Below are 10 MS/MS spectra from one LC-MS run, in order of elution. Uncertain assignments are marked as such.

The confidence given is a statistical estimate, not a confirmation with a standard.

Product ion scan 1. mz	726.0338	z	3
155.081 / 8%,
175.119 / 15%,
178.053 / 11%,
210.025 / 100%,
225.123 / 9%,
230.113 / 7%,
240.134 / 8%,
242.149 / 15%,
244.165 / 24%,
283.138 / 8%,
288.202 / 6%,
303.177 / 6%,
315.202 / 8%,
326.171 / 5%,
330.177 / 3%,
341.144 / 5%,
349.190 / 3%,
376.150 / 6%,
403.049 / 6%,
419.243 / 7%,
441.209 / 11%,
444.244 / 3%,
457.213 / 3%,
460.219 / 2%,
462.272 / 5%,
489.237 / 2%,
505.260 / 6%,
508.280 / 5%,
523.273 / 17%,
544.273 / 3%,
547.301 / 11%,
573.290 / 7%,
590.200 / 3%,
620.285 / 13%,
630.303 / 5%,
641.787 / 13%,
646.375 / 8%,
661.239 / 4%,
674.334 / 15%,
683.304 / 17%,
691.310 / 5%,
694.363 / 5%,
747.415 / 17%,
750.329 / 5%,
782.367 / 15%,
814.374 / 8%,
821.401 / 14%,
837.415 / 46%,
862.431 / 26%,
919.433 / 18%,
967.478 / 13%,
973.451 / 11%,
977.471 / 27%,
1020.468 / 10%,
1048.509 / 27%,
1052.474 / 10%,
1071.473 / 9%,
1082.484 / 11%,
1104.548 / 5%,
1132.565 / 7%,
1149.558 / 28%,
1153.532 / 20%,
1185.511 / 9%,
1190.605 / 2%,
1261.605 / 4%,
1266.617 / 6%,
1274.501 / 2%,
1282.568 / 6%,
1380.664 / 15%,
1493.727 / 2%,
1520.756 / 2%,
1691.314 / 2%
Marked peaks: {"y(1) +R": 175.119, "y(4) +PHN": 523.273, "y(5) +C(+57.02)": 683.304, "y(6) +V": 782.367, "y(7) +H": 919.433, "y(7)++": 460.219, "y(8) +Y": 1082.484, "y(9) +A": 1153.532, "y(10) +I": 1266.617, "y(11) +N": 1380.664, "y(12) +I": 1493.727, "y(16)++": 967.478, "b(2) +LQ": 242.149, "y(4)-H2O": 505.260, "b(2)-NH3": 225.123, "int. QPTN": 441.209}
Peptide: LQPTNQINIAYHVC(+57.02)PHNR via the M+1 peak [0.99]
Measured neutral mass: 2175.080 Da (M+1 peak)

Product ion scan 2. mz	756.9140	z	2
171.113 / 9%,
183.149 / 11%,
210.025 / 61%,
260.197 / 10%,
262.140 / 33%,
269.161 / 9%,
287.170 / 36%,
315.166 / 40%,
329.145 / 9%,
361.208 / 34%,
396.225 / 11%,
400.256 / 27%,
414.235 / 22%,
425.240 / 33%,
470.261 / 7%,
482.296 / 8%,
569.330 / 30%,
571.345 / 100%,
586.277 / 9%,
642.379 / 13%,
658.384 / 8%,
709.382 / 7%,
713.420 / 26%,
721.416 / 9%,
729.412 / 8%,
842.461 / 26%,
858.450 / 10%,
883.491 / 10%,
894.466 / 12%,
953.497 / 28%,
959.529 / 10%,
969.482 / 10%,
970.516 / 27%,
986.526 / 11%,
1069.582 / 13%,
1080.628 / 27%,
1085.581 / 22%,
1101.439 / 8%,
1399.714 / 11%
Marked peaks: no ion series assigned
Peptide: unidentified
Measured neutral mass: 1511.813 Da

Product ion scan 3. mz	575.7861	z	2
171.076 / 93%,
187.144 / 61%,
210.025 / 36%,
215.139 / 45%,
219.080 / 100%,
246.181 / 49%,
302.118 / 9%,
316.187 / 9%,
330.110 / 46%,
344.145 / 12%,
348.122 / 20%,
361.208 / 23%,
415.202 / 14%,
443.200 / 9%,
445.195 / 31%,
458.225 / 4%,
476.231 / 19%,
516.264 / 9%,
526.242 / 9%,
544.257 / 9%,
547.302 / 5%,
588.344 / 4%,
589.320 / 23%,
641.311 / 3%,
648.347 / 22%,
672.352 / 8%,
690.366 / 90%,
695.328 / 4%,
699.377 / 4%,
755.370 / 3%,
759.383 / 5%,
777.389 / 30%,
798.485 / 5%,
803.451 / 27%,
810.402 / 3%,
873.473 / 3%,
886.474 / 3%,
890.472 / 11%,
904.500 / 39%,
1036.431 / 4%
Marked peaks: {"y(2) +VK": 246.181, "y(3) +D": 361.208, "y(4) +N(+0.98)": 476.231, "y(5) +L": 589.320, "y(6) +T": 690.366, "y(7) +I": 803.451, "y(8) +T": 904.500, "b(3) +DMT": 348.122, "y(4)-H2O": 458.225, "y(6)-H2O": 672.352, "b(3)-H2O": 330.110, "b(4)-H2O": 443.200, "a(2)": 219.080, "int. TI-CO": 187.144, "int. TI": 215.139, "int. TIT": 316.187, "int. LN(+0.98)D": 344.145, "int. TLN(+0.98)D": 445.195}
Peptide: DMTITLN(+0.98)DVK [0.99]
Measured neutral mass: 1149.558 Da

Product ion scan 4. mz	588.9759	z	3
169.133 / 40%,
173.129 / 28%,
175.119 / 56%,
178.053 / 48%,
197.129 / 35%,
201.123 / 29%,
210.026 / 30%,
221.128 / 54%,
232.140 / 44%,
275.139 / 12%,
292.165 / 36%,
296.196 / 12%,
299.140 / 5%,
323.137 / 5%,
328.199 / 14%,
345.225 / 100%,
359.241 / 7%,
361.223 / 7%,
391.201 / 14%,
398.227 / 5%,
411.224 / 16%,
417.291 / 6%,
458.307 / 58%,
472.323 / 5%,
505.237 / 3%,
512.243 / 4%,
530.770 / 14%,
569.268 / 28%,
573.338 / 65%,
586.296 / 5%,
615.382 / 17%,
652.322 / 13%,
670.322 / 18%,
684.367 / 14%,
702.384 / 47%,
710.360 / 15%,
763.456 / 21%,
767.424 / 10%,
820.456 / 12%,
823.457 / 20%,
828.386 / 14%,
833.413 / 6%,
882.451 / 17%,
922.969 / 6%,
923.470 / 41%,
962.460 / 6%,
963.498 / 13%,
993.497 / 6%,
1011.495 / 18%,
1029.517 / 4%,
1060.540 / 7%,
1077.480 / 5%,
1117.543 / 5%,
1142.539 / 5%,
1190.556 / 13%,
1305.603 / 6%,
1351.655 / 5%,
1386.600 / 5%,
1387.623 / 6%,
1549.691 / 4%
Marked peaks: {"y(1) +R": 175.119, "y(4) +SYS": 512.243, "y(5) +G": 569.268, "y(6) +T": 670.322, "y(8) +SA": 828.386, "b(2) +SL": 201.123, "b(6)": 710.360, "b(7) +L": 823.457, "y(9)-H2O": 923.470, "a(2)": 173.129, "precursor++": 882.451}
Peptide: SLSVHWLISATGSYSR via the M+1 peak [0.99]
Measured neutral mass: 1763.906 Da (M+1 peak)

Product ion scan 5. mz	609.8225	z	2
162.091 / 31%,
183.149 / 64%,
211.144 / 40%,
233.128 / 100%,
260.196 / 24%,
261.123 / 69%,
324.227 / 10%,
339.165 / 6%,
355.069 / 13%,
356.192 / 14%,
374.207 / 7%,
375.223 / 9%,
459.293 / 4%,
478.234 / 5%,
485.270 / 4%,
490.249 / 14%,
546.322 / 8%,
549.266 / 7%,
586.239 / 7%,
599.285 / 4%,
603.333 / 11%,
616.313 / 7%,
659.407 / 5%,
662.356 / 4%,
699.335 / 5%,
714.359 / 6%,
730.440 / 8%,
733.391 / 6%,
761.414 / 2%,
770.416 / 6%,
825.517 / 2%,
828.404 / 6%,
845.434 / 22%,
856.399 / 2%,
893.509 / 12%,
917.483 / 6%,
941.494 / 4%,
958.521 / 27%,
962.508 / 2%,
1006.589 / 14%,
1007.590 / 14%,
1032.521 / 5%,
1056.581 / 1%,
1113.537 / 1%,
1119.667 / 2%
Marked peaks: {"y(2) +IK": 260.196, "y(3) +D": 375.223, "y(4) +D": 490.249, "y(5) +I": 603.333, "y(7) +NQ": 845.434, "y(8) +L": 958.521, "b(2) +(+26.02)-YA": 261.123, "b(3) +L": 374.207, "b(5) +NQ": 616.313, "y(6)-NH3": 714.359, "y(7)-NH3": 828.404, "y(8)-NH3": 941.494, "b(5)-NH3": 599.285, "a(1)": 162.091, "a(2)": 233.128, "int. LNQ": 356.192}
Peptide: (+26.02)-YALNQIDDIK [0.80] or other [0.20]
Measured neutral mass: 1217.630 Da

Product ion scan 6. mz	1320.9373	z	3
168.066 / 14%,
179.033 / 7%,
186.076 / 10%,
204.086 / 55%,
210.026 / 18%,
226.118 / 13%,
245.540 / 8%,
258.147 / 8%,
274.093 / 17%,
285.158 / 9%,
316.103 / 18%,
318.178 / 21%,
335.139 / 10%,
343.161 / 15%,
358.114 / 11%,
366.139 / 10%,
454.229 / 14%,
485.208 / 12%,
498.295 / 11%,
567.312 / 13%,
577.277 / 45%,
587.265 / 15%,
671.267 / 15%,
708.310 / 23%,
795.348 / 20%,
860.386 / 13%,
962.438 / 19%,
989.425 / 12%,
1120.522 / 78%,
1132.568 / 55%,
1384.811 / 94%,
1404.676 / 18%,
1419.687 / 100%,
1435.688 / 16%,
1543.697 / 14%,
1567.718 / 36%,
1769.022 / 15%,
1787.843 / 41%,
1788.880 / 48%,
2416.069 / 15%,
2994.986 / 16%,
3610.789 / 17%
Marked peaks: {"y(3) +GNK": 318.178, "y(5) +C(+57.02)V": 577.277, "y(6) +M": 708.310, "y(7) +S": 795.348, "y(10) +PDL": 1120.522, "y(13) +GNL": 1404.676, "y(14) +Y": 1567.718, "b(5)": 587.265, "b(4)-H2O": 454.229, "int. GNL": 285.158}
Peptide: VDKEDEAFQESNLMHSIN(+0.98)GFVYGNLPDLSMC(+57.02)VGNK via the M+2 peak [0.45] or VDKEDEAFQESN(+0.98)LMHSINGFVYGNLPDLSMC(+57.02)VGNK via the M+2 peak [0.05] or other [0.50]
Measured neutral mass: 3959.790 Da (M+2 peak)

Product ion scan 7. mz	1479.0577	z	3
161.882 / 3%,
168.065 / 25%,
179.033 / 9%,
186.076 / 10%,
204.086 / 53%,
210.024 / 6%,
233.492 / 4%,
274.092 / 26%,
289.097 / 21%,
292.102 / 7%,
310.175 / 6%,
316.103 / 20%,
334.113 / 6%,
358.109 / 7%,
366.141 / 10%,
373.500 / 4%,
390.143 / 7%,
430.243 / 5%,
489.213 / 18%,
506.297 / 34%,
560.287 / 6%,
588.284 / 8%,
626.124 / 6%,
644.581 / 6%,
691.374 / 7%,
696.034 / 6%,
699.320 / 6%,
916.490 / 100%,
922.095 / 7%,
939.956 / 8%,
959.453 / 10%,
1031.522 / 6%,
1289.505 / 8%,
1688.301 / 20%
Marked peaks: {"y(2) +YK": 310.175, "y(4) +PV": 506.297, "y(6) +GQ": 691.374, "y(8) +PQ": 916.490, "y(9) +D": 1031.522, "b(4)": 489.213, "b(5) +V": 588.284, "b(8) +ELE": 959.453, "b(6)-H2O": 699.320, "a(5)": 560.287, "int. C(+57.02)Q": 289.097, "int. TC(+57.02)Q": 390.143}
Peptide: VTC(+57.02)QVELEVPQEC(+57.02)SFVLHTADC(+57.02)ALSEVSVIDPQGQPVYK via the M+3 peak [0.30] or VTC(+57.02)QVELEVPQ(+0.98)EC(+57.02)SFVLHTADC(+57.02)ALSEVSVIDPQGQPVYK via the M+2 peak [0.30] or other [0.40]
Measured neutral mass: 4434.151 Da (M+3 peak)

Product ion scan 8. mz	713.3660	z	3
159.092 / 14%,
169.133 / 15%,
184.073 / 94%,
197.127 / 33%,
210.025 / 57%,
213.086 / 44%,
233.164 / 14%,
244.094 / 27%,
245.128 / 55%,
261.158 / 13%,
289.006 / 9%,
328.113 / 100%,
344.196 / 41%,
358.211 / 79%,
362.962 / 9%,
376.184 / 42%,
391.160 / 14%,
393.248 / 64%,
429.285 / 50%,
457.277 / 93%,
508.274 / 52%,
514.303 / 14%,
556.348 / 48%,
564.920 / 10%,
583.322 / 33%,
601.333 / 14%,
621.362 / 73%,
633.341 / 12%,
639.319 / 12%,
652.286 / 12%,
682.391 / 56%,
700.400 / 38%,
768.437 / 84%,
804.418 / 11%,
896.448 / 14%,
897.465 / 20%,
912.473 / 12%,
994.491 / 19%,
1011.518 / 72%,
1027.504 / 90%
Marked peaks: {"y(3) +FVK": 393.248, "y(4) +D": 508.274, "y(5) +L": 621.362, "y(6) +F": 768.437, "y(7) +E": 897.465, "y(8) +N": 1011.518, "b(2) +VP": 197.127, "b(3) +F": 344.196, "b(4) +I": 457.277, "b(5) +V": 556.348, "b(7) +GS": 700.400, "b(9) +PD": 912.473, "b(10) +D": 1027.504, "y(8)-NH3": 994.491, "b(7)-H2O": 682.391, "a(2)": 169.133, "a(4)": 429.285, "int. PD": 213.086, "int. FI-CO": 233.164, "int. NE": 244.094, "int. PF": 245.128, "int. FI": 261.158, "int. PDD": 328.113, "int. PFI": 358.211, "int. FLD": 376.184, "int. NEF": 391.160, "int. PFIVG": 514.303, "int. PFIVGS": 601.333}
Peptide: VPFIVGSPDDVNEFLDFVK via the M+1 peak [0.98]
Measured neutral mass: 2137.076 Da (M+1 peak)

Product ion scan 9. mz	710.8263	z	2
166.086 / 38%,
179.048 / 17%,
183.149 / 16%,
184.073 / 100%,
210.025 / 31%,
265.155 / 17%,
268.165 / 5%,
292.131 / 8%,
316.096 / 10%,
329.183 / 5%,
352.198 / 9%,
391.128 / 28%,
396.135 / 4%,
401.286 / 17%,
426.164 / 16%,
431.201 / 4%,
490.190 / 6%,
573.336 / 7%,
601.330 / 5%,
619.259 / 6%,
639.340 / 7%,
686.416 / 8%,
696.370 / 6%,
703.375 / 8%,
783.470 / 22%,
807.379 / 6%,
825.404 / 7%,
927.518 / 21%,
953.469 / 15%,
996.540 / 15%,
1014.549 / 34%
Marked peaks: {"y(1) +F": 166.086, "y(2) +V": 265.155, "b(4)": 391.128, "b(5) +V": 490.190, "b(3)-H2O": 316.096, "b(6)-H2O": 619.259, "int. FYD": 426.164}
Peptide: DSMGVFYDAGLVF [0.90]
Measured neutral mass: 1419.638 Da

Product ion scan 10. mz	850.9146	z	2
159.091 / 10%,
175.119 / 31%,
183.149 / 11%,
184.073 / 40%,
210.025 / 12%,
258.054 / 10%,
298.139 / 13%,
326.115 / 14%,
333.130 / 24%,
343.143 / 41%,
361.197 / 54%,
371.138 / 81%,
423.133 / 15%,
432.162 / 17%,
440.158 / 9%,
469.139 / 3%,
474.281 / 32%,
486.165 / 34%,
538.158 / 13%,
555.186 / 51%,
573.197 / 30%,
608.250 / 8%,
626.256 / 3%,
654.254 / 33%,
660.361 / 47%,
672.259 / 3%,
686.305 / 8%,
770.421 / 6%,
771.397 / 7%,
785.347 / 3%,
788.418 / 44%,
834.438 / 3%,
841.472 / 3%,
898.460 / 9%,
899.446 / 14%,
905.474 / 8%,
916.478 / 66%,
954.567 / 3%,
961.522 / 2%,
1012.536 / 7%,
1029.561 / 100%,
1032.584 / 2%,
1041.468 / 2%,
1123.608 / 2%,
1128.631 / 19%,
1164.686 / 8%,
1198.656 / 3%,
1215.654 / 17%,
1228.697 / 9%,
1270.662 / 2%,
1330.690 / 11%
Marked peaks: {"y(1) +R": 175.119, "y(2) +W": 361.197, "y(3) +I": 474.281, "y(4) +W": 660.361, "y(5) +Q": 788.418, "y(6) +Q": 916.478, "y(7) +L": 1029.561, "y(8) +V": 1128.631, "y(9) +S": 1215.654, "y(10) +D": 1330.690, "b(2) +C(+57.02)N(-17.03)": 258.054, "b(3) +L": 371.138, "b(4) +D": 486.165, "b(5) +S": 573.197, "b(6) +V": 672.259, "b(7) +L": 785.347, "b(9) +QQ": 1041.468, "y(5)-NH3": 771.397, "y(6)-NH3": 899.446, "y(7)-NH3": 1012.536, "b(4)-NH3": 469.139, "b(5)-H2O": 555.186, "b(6)-H2O": 654.254, "a(3)": 343.143, "Imm-W": 159.091}
Peptide: C(+57.02)N(-17.03)LDSVLQQWIWR [0.75] or other [0.25]
Measured neutral mass: 1699.815 Da

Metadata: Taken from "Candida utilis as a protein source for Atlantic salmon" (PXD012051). The sample was sourced from Salmo salar. Experimental condition: material: blood plasma. Peptides were produced with trypsin as the protease. Source instrument: Q Exactive.